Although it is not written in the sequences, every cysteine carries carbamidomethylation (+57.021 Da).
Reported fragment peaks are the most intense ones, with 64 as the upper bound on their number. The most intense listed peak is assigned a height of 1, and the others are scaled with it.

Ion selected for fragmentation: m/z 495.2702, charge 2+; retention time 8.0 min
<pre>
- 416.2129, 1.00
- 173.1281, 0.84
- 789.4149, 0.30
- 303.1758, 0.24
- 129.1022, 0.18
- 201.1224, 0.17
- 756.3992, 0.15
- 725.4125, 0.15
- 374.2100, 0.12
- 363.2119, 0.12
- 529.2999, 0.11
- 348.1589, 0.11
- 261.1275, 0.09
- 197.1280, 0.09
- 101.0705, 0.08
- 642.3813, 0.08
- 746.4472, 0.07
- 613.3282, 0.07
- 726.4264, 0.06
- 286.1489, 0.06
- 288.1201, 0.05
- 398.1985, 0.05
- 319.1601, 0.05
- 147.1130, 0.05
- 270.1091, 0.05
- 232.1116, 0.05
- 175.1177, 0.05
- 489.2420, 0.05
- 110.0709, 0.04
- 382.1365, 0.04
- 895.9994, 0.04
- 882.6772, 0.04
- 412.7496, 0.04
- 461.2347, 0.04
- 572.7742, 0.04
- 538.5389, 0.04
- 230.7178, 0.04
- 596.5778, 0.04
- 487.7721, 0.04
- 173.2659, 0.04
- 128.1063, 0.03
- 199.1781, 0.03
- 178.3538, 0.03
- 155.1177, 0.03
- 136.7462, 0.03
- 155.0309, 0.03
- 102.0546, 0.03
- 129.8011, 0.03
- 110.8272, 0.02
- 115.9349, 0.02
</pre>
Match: TVM[Oxidation]LIPGDK
Chance of being right: 99%
Mods: oxidation on M3
Formula: C43H76N10O14S
Calculated mass: 988.5263 Da
Share of listed intensity explained: 65%
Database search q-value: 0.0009
Neutral mass: 988.526 Da
Interpreted peaks:
<pre>
- 416.2129, 1.00 y4
- 173.1281, 0.84 a2
- 789.4149, 0.30 y7
- 303.1758, 0.24 unknown
- 129.1022, 0.18 y1-H2O
- 201.1224, 0.17 b2
- 756.3992, 0.15 unknown
- 725.4125, 0.15 y7-CH4SO
- 374.2100, 0.12 int(M[Oxidation]LI)
- 363.2119, 0.12 unknown
- 529.2999, 0.11 y5
- 348.1589, 0.11 b3
- 261.1275, 0.09 int(M[Oxidation]L)
- 197.1280, 0.09 unknown
- 101.0705, 0.08 unknown
- 642.3813, 0.08 y6
- 746.4472, 0.07 unknown
- 613.3282, 0.07 unknown
- 726.4264, 0.06 unknown
- 286.1489, 0.06 unknown
- 288.1201, 0.05 unknown
- 398.1985, 0.05 y4-H2O
- 319.1601, 0.05 y3
- 147.1130, 0.05 y1
- 270.1091, 0.05 int(PGD)
- 232.1116, 0.05 unknown
- 175.1177, 0.05 unknown
- 489.2420, 0.05 unknown
- 110.0709, 0.04 unknown
- 382.1365, 0.04 unknown
- 895.9994, 0.04 unknown
- 882.6772, 0.04 unknown
- 412.7496, 0.04 unknown
- 461.2347, 0.04 b4
- 572.7742, 0.04 unknown
- 538.5389, 0.04 unknown
- 230.7178, 0.04 unknown
- 596.5778, 0.04 unknown
- 487.7721, 0.04 unknown
- 173.2659, 0.04 unknown
- 128.1063, 0.03 unknown
- 199.1781, 0.03 unknown
- 178.3538, 0.03 unknown
- 155.1177, 0.03 unknown
- 136.7462, 0.03 unknown
- 155.0309, 0.03 unknown
- 102.0546, 0.03 unknown
- 129.8011, 0.03 unknown
- 110.8272, 0.02 unknown
- 115.9349, 0.02 unknown
</pre>

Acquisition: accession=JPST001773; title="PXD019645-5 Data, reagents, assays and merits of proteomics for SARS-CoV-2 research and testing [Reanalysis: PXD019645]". Digestion of the proteins employed trypsin. Mass spectrometer used: Orbitrap Fusion Lumos.